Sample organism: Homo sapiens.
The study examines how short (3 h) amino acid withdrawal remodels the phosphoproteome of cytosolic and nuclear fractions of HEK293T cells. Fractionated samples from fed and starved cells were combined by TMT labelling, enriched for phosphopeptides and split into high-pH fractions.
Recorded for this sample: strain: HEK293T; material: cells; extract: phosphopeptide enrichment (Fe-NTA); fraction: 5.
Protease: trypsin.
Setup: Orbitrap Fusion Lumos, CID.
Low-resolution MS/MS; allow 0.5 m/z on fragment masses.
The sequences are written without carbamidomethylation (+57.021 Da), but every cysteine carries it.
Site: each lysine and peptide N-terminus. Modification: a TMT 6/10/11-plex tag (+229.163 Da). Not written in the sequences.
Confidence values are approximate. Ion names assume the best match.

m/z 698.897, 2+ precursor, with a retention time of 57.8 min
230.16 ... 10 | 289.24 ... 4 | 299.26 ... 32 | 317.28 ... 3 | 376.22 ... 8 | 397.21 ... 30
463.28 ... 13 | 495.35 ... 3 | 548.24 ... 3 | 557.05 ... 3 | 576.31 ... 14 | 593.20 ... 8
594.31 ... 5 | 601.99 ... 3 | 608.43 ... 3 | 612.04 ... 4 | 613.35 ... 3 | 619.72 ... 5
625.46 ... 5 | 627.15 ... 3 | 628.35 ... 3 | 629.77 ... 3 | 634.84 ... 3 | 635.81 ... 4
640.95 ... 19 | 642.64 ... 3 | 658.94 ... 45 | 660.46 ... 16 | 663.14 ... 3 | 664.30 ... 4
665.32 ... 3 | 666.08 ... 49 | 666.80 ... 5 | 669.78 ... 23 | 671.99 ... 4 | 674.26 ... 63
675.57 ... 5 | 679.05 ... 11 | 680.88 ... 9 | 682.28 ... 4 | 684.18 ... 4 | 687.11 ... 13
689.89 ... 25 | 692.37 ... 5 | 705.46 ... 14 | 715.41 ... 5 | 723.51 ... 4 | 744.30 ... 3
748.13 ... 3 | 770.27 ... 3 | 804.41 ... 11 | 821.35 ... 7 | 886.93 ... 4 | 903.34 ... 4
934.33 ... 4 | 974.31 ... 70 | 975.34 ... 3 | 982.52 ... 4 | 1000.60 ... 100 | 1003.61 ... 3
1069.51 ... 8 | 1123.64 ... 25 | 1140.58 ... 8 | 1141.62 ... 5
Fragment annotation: y1 at 376.22, b1 at 397.21, y2 at 463.28, b3-H3PO4 at 495.35, y3 at 576.31, b3 at 593.20, b4-H3PO4 at 594.31, a4 at 664.30, b4-H2O at 674.26, parent-H2O 2+ at 689.89, b4 at 692.37, y4 at 705.46, b5-H3PO4 at 723.51, y5 at 804.41, b5 at 821.35, b6 at 934.33, y7-H2O at 982.52, y7 at 1000.60
Proposed peptide: S[+79.9663]PVVELSK - 99%
Molecular formula: C54[13C]8H108N11[15N]2O20P; Bonds covered: 6 of 7; Protein: Beta-adrenergic receptor kinase 1 (GRK2, P25098); Protein positions: 670-677; Order taken from the database: P2-V3